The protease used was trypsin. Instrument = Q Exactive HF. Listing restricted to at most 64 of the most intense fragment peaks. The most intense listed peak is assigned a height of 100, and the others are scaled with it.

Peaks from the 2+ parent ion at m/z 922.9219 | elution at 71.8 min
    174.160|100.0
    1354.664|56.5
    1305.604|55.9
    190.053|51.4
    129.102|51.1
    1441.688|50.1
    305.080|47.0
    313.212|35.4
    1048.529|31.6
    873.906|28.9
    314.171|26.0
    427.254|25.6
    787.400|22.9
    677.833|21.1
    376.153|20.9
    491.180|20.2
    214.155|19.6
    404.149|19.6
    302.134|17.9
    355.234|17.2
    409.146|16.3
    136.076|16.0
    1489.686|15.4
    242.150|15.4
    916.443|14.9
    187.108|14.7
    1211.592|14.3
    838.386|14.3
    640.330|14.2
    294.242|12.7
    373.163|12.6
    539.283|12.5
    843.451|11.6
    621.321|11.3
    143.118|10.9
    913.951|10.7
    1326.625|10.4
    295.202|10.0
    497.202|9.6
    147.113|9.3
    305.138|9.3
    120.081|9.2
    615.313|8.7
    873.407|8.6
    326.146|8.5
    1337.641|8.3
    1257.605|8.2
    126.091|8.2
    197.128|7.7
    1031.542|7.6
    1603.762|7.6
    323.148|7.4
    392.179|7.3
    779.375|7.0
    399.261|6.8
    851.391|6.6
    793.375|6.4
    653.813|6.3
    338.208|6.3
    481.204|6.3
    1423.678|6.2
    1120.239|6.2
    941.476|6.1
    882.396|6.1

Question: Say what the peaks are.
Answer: 147.113 = y1+ +K | 539.283 = y5+ | 640.330 = y6+ +T | 787.400 = y7+ +F | 916.443 = y8+ +E | 1257.605 = y11+ +NNL | 1354.664 = y12+ +P | 677.833 = y12++ | 1441.688 = y13+ +S | 190.053 = b1+ +(+42.01)-M(+15.99) | 305.080 = b2+ +D | 404.149 = b3+ +V | 491.180 = b4+ +S | 129.102 = y1-H2O+ | 1337.641 = y12-NH3+ | 1423.678 = y13-H2O+ | 376.153 = a3+ | 302.134 = int. DVS | 326.146 = int. PNN | 120.081 = imm(F)

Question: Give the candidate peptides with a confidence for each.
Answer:
* (+42.01)-M(+15.99)DVSPNNLEFTGSFTK (prob. 0.99)

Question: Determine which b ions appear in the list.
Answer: b1, b2, b3 and b4.

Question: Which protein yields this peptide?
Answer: Phosphatidylinositol-binding protein (CAALFM_C604100WA, A0A1D8PQC2), residues 1 to 16.

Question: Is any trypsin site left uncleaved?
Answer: No site was missed.

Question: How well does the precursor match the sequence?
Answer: The deviation from the calculated m/z of 922.9222 is -0.3 ppm.